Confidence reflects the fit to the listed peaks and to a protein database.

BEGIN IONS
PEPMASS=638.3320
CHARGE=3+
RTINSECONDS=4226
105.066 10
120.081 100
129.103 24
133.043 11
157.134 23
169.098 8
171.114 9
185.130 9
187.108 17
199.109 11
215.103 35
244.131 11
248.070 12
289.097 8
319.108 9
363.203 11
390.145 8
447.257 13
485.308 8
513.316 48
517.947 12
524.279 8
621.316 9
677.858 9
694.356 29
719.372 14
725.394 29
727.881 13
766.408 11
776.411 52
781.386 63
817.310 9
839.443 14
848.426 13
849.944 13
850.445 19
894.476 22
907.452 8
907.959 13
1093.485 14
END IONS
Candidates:
1. VDFPTLGSEKNPDLRPQ - 99%
Chemical formula: C84H133N23O28
Monoisotopic mass: 1911.9690 Da
Error: +2.7 ppm
Intensity explained: 56%
Backbone bonds with an ion: 8 of 16
Source protein: BAT2 N-terminal domain-containing protein (AXG93_1487s1160, A0A176WN51)
Position in protein: 222-238
Taxon: Marchantia polymorpha
Precursor neutral mass: 1911.974 Da
Termini: one end was not made by the enzyme
Order not fixed by the main ion series: T5-K10, P12-D13, L14-R15, P16-Q17
Explained peaks:
120.08 F immonium
776.41 y14(2+)
513.32 y4
215.10 b2
725.39 y6
850.45 y15(2+) 13C
187.11 a2
839.44 y7
719.37 y13-NH3(2+)
849.94 y15(2+)
727.88 y13(2+)
907.96 y16(2+) 13C
517.95 y14(3+)
199.11 internal-PT
363.20 y6(2+)
244.13 y2
171.11 internal-LG
907.45 y16(2+)

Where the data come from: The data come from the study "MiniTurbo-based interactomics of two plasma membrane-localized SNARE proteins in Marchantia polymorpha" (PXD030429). The sample was sourced from Marchantia polymorpha. The peptides result from digestion with trypsin. The fragmentation method was HCD, and the measurements were made on Q Exactive.